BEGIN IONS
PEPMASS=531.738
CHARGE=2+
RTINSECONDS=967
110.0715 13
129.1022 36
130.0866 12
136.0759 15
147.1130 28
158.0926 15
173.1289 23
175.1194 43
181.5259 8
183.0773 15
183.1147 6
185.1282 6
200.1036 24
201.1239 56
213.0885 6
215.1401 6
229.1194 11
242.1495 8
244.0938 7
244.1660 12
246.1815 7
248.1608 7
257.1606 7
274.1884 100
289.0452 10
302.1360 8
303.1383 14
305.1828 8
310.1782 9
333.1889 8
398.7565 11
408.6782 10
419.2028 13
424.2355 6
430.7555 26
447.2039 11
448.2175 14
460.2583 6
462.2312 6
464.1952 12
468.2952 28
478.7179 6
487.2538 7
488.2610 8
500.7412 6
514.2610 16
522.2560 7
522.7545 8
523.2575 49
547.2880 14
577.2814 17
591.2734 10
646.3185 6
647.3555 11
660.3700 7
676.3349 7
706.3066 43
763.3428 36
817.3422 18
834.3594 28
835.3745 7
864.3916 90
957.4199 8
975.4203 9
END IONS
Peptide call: DLQDEESAR [99%]
PTMs: none
Backbone bonds with an ion: 6 of 8
Order not shown by the fragments: D1-L2, S7-A8
Explained peaks:
175.1194: y1
333.1889: y3
462.2312: y4
591.2734: y5
706.3066: y6
834.3594: y7
229.1194: b2
158.0926: y1-NH3
817.3422: y7-NH3
408.6782: y7-H2O++
201.1239: a2

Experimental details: Sample organism: Drosophila melanogaster. The study asks how the ER protein Gore-tex/Osiris23 (Gox) drives nanopore formation in Drosophila olfactory hair cuticle through ER-phagy and endocytosis. Affinity purification mass spectrometry of tagged Gox expressed in S2 cells was used to find interacting proteins, and a PTM analysis mapped Gox ubiquitination sites. Sample details: strain: Schneider 2 (S2) cells; material: cultured cells; medium: Sf-900II serum-free medium. Enzyme used for proteolysis: trypsin.